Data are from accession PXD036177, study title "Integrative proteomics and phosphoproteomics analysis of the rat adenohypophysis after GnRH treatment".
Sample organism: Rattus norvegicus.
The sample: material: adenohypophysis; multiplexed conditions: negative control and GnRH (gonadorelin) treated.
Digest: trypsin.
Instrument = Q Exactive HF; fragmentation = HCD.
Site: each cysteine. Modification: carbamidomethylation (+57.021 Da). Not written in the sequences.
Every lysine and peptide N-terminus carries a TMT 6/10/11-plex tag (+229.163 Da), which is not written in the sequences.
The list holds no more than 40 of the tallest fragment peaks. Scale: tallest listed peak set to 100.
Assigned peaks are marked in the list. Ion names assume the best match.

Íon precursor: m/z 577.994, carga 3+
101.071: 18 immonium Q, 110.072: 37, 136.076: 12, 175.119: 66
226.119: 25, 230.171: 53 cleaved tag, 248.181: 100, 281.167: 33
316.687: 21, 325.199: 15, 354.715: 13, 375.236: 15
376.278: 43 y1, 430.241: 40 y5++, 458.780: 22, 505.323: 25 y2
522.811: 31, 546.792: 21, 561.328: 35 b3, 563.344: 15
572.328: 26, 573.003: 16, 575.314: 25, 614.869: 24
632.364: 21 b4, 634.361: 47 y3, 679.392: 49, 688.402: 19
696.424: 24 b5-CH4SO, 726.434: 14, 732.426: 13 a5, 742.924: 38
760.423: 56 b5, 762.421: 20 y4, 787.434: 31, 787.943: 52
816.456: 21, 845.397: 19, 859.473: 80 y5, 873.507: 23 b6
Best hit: AIM(ox)AQLPQEEK, firm, 99%
Calculated mass: 1730.9643 Da
Bonds covered: 8 of 10
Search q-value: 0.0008
Protein match: Catenin alpha-2 (Ctnna2, A0ABK0LFY4)
Protein positions: 683-693
Observed mass: 1730.960 Da